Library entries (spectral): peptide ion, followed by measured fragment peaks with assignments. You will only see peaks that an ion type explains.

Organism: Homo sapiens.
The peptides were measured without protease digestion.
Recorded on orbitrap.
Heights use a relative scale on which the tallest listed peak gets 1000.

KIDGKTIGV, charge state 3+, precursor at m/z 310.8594
- 72.082 1000 = Imm-V
- 74.061 23 = Imm-T
- 84.082 417 = Imm-K-NH3
- 86.097 386 = Imm-L/I
- 101.108 30 = a1
- 118.087 236 = y1
- 157.098 17 = y2-H2O
- 175.108 95 = y2
- 199.109 18 = b4-NH3^2+
- 214.192 15 = a2
- 224.177 23 = b2-H2O
- 225.160 17 = b2-NH3
- 242.187 33 = b2
- 313.188 19 = b6-H2O^2+
- 339.206 20 = b3-H2O
- 340.189 12 = b3-NH3
- 357.216 45 = b3
- 402.198 12 = internal DGKT
- 414.238 22 = b4
- 542.333 42 = b5
- 625.369 11 = b6-H2O
Probability correct: 99%

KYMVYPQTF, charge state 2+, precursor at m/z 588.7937
- 84.044 111 = Imm-Q-NH3
- 84.081 1000 = Imm-K-NH3
- 101.072 151 = Imm-Q
- 101.108 56 = a1
- 120.081 661 = Imm-F
- 136.076 295 = Imm-Y
- 166.087 790 = y1
- 249.126 151 = y2-H2O
- 264.172 58 = a2
- 267.136 375 = y2
- 274.156 52 = b2-H2O
- 275.141 50 = b2-NH3
- 292.165 101 = b2
- 309.157 104 = internal PQT-H2O
- 327.167 297 = internal PQT
- 343.169 41 = b5^2+
- 377.183 104 = y3-H2O
- 389.183 63 = internal YPQ
- 394.181 259 = internal YMV
- 405.199 103 = b3-H2O
- 406.177 31 = b3-NH3
- 423.208 159 = b3
- 474.236 276 = y4-H2O
- 475.220 190 = y4-NH3
- 492.247 281 = y4
- 494.280 137 = a4
- 504.266 58 = b4-H2O
- 505.245 51 = b4-NH3
- 522.276 337 = b4
- 637.300 84 = y5-H2O
- 655.307 89 = y5
- 657.348 365 = a5
- 667.327 83 = b5-H2O
- 685.338 942 = b5
- 782.387 64 = b6
- 882.453 87 = a7
- 910.453 204 = b7
Probability correct: 99%

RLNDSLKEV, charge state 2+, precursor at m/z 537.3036
- 84.044 50 = Imm-E-H2O
- 84.081 342 = Imm-K-NH3
- 86.097 169 = Imm-L/I
- 87.056 21 = Imm-N
- 102.056 79 = Imm-E
- 118.087 42 = y1
- 183.113 136 = internal SL-H2O
- 201.124 17 = internal SL
- 229.119 412 = y2-H2O
- 240.135 68 = internal KE-H2O
- 242.187 35 = internal LK
- 247.130 37 = y2
- 258.146 28 = internal KE
- 293.653 16 = b5^2+
- 375.226 97 = y3
- 384.236 21 = b3
- 414.243 20 = b7^2+
- 458.263 26 = internal SLKE
- 469.758 353 = b8-H2O^2+
- 470.247 53 = b8-NH3^2+
- 478.763 749 = b8^2+
- 482.239 21 = b4-NH3
- 499.263 334 = b4
- 528.297 133 = parent-H2O^2+
- 558.300 20 = a5
- 568.285 53 = b5-H2O
- 569.272 16 = b5-NH3
- 586.296 401 = b5
- 671.385 510 = a6
- 681.373 55 = b6-H2O
- 682.355 35 = b6-NH3
- 699.380 1000 = b6
- 810.453 67 = b7-NH3
- 827.476 478 = b7
- 956.523 17 = b8
Probability correct: 99%